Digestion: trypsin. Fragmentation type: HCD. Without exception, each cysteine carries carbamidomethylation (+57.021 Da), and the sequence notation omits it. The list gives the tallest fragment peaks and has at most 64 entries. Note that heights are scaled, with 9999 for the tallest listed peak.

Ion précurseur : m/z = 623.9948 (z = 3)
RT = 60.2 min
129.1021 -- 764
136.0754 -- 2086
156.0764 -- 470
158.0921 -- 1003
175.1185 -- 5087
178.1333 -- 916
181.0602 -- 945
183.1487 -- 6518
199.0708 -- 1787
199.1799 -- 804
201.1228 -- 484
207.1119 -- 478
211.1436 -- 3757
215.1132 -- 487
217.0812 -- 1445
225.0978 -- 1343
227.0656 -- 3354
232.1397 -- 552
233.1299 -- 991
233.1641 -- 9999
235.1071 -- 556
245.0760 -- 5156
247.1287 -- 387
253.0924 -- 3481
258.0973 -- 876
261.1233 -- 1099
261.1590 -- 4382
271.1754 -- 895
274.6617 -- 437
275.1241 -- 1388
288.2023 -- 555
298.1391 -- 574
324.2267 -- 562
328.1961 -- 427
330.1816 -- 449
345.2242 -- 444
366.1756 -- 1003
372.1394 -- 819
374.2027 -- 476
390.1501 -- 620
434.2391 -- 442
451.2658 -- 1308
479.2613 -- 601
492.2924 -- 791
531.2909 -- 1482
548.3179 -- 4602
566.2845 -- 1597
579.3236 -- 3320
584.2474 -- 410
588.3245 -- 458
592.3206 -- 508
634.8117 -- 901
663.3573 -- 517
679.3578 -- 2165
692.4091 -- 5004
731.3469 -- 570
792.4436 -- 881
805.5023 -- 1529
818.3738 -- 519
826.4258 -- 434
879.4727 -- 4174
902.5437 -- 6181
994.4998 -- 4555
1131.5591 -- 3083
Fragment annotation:
ion	m/z
y1	175.1185
y2	288.2023
y3	451.2658
y4	548.3179
y4^2	274.6617
y5	679.3578
y6	792.4436
y7	879.4727
y8	994.4998
y9	1131.5591
y9^2	566.2845
y10^2	634.8117
b2	261.1590
y1-17	158.0921
y2-17	271.1754
y3-17	434.2391
y4-17	531.2909
a2	233.1641
internal SI	201.1228
internal DH-28	225.0978
internal PY-28	233.1299
internal HH-28	247.1287
internal DH	253.0924
internal PY	261.1233
internal HH	275.1241
internal LDH	366.1756
internal DHH	390.1501
internal LLDH	479.2613
Y immonium	136.0754
Peptide candidates:
1. LFLLDHHDSIMPYLR (prob. 0.95)
Precursor error: +1.0 ppm | Intensity explained: 54% | Backbone bonds with an ion: 11 of 14 | Observed mass: 1868.963 Da | Order not shown by the fragments: L1-F2, L3-D5
Another precursor seems to contribute: EDVPIISFIGR, charge 2, m/z 623.35; its peaks: y2 232.1397, b2 245.0760, y3 345.2242, y4 492.2924, y5 579.3236, y6 692.4091, y8 902.5437